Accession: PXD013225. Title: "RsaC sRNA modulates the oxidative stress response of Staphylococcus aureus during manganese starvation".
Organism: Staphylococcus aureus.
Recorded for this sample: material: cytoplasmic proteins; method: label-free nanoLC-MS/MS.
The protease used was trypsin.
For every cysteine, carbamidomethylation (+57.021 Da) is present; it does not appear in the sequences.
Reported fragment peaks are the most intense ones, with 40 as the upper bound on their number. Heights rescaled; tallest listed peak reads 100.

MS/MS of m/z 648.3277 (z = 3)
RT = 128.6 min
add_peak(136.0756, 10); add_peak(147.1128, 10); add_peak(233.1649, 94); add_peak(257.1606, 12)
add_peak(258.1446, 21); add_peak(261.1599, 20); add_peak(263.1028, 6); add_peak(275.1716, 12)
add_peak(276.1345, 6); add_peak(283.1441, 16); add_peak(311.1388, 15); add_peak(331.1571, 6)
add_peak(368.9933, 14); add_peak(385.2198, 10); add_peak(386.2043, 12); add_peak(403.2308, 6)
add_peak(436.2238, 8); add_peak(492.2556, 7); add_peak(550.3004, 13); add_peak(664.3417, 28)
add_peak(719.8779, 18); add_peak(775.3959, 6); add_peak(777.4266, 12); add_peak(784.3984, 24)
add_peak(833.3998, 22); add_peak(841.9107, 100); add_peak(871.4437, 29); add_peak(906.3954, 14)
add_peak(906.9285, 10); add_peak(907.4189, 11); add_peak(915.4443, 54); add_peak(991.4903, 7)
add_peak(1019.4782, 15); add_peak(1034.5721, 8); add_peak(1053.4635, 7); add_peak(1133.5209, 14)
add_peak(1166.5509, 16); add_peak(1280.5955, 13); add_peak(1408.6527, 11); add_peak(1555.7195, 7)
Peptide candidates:
#1 LFDEFRETQINFQQK	confident
Elemental formula: C88H131N23O27; Bonds covered: 10 of 14; Source protein: UPF0342 protein SAV1845 (SAV1845, Q99T33); Protein's organism: Staphylococcus aureus; Precursor neutral mass: 1941.961 Da
Ions assigned:
add_peak(136.0756, 10) [?]; add_peak(147.1128, 10) [y1]; add_peak(233.1649, 94) [a2]; add_peak(257.1606, 12) [y2-H2O]
add_peak(258.1446, 21) [y2-NH3]; add_peak(261.1599, 20) [b2]; add_peak(263.1028, 6) [int(FD)]; add_peak(275.1716, 12) [y2]
add_peak(276.1345, 6) [int(FQ)]; add_peak(283.1441, 16) [?]; add_peak(311.1388, 15) [?]; add_peak(331.1571, 6) [?]
add_peak(368.9933, 14) [?]; add_peak(385.2198, 10) [y3-H2O]; add_peak(386.2043, 12) [y3-NH3]; add_peak(403.2308, 6) [y3]
add_peak(436.2238, 8) [?]; add_peak(492.2556, 7) [?]; add_peak(550.3004, 13) [y4]; add_peak(664.3417, 28) [y5]
add_peak(719.8779, 18) [y11^2]; add_peak(775.3959, 6) [y12-H2O^2]; add_peak(777.4266, 12) [y6]; add_peak(784.3984, 24) [y12^2]
add_peak(833.3998, 22) [y13-NH3^2]; add_peak(841.9107, 100) [y13^2]; add_peak(871.4437, 29) [?]; add_peak(906.3954, 14) [?]
add_peak(906.9285, 10) [y14-NH3^2]; add_peak(907.4189, 11) [?]; add_peak(915.4443, 54) [y14^2]; add_peak(991.4903, 7) [?]
add_peak(1019.4782, 15) [?]; add_peak(1034.5721, 8) [?]; add_peak(1053.4635, 7) [?]; add_peak(1133.5209, 14) [?]
add_peak(1166.5509, 16) [b9]; add_peak(1280.5955, 13) [?]; add_peak(1408.6527, 11) [?]; add_peak(1555.7195, 7) [?]